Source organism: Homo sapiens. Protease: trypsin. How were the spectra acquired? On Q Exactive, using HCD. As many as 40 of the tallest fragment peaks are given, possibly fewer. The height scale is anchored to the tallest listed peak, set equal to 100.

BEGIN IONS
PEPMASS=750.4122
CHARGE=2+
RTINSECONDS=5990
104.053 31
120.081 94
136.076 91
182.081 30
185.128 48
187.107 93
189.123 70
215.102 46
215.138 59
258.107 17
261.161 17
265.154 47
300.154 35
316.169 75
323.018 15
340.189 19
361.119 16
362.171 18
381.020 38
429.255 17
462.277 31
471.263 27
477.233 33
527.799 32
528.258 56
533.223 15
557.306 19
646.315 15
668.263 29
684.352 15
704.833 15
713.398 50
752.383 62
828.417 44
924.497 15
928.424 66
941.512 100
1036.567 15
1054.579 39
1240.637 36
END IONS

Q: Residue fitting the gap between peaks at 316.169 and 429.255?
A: Taking the difference yields 113.086, in agreement with leucine or isoleucine (L/I), residue mass 113.084.

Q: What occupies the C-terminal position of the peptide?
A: It is alanine (A).

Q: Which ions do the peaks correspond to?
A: 941.512 is b9; 316.169 is b3; 189.123 is y2; 713.398 is b7; 185.128 is b2; 828.417 is b8; 1054.579 is b10; 1240.637 is b12; 300.154 is int. LAD; 104.053 is M immonium; 557.306 is b5; 258.107 is int. ADA; 429.255 is b4; 1036.567 is b10-H2O; 924.497 is b9-NH3

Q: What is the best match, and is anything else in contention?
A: ALMLQGVDLLADAVA (prob. 99%)

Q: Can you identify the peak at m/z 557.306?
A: m/z 557.306: b5, the first 5 residues (ALMLQ), charge 1+.

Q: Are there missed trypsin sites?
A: Missed cleavages: none.

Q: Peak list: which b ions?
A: b2, b3, b4, b5, b7, b8, b9, b10 and b12.

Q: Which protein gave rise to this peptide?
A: 60 kDa heat shock protein, mitochondrial (HSPD1, P10809), residues 38 to 52.